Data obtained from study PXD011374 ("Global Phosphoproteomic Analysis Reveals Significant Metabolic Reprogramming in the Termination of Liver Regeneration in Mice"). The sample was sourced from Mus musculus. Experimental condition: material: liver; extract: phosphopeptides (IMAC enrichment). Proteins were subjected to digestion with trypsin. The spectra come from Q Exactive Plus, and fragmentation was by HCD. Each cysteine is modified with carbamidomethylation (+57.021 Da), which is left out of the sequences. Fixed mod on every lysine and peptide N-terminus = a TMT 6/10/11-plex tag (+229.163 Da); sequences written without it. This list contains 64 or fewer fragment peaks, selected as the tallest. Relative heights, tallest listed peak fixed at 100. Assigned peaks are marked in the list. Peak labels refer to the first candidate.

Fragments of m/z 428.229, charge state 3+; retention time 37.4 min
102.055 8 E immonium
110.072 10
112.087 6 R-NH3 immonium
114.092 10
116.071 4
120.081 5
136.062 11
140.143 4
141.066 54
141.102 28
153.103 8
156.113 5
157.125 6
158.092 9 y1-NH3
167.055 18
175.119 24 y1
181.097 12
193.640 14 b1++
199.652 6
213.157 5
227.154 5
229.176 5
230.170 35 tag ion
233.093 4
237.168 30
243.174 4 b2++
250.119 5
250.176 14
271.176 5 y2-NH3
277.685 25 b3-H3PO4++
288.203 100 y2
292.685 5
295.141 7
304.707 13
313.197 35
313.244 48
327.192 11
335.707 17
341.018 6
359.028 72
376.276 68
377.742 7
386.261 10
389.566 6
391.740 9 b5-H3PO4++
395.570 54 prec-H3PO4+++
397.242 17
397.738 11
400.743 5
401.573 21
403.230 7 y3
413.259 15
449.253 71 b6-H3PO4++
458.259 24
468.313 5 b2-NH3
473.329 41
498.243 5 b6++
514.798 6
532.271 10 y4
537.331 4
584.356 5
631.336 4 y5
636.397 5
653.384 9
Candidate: RVS(ph)VEDLR
Confidence: 99%
Molecular formula: C48[13C]4H93N15[15N]O19P
Calculated mass: 1281.6645 Da
Backbone bonds with an ion: 7 of 7
Observed mass: 1281.665 Da
Order not fixed by the main ion series: none